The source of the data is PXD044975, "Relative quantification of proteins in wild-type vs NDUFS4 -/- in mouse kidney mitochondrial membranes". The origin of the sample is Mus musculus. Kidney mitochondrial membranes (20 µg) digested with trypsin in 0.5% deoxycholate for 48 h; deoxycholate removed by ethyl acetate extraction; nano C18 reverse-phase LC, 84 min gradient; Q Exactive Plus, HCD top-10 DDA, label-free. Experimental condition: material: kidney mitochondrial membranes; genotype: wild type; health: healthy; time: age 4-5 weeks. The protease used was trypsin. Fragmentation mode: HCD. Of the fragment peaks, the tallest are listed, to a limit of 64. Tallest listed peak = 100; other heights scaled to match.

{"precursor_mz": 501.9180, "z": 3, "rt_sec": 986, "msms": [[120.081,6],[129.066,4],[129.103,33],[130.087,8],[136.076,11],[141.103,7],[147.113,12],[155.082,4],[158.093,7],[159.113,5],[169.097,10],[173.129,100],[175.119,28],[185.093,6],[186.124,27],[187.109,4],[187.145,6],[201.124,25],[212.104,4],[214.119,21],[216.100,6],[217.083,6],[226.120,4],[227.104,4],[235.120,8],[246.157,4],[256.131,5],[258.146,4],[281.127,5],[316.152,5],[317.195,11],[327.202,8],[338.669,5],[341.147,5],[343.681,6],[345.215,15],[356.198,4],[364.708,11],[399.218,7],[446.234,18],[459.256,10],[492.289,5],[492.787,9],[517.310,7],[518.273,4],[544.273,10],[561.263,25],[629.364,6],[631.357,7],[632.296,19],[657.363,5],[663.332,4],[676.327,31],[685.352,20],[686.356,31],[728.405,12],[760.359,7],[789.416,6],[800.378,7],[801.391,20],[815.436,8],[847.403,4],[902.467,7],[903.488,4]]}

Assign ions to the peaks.
  175.119 y1 +R
  246.157 y2 +A
  317.195 y3 +A
  446.234 y4 +E
  561.263 y5 +D
  632.296 y6 +A
  760.359 y8 +GA
  847.403 y9 +S
  544.273 b5
  657.363 b6 +L
  158.093 y1-NH3
  629.364 a6

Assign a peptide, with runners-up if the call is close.
1) KAQSELSGAADEAAR [0.99]

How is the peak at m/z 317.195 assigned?
mz=317.195; ion=y3; description=the last 3 residues (AAR), charge 1+

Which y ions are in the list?
y1, y2, y3, y4, y5, y6, y8 and y9.

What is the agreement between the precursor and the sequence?
The mass error is -0.2 ppm, as the calculated m/z is 501.9181.